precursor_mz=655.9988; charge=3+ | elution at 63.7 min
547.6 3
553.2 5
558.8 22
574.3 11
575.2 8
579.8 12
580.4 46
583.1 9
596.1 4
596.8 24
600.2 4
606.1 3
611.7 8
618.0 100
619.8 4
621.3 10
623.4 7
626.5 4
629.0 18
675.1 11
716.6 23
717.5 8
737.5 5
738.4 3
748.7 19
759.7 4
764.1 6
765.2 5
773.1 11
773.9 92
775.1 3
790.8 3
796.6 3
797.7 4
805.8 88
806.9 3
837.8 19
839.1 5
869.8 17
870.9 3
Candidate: DLKNM[Oxidation]IAAAREAREQYA
Estimated probability: 0.90
Molecular formula: C82H136N26O28S
Theoretical neutral mass: 1964.9738 Da
Share of listed intensity explained: 32%
Bond coverage: 6 of 16
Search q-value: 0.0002
Protein's organism: Schizosaccharomyces pombe
Order not shown by the fragments: D1-L2, I6-A7, A8-E11, A12-A17
What each peak is: 580.4 (y15+++), 583.1 (y10++), 600.2 (b5-H2O), 675.1 (y12++), 737.5 (y6), 738.4 (y6 M+1), 748.7 (y13++), 805.8 (y14++), 869.8 (y15++)

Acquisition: The sample under study is from Schizosaccharomyces pombe OY26. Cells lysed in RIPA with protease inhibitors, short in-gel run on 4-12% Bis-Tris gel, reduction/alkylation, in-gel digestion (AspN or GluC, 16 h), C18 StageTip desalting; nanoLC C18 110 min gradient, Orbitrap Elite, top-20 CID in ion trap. Conditions of this sample: strain: oy26; material: whole cell lysate; extract: in-gel digest with AspN. The digestion used Asp-N. Instrument: LTQ Orbitrap Elite (fragmentation by CID). MS2 resolution: low (0.5 m/z tolerance).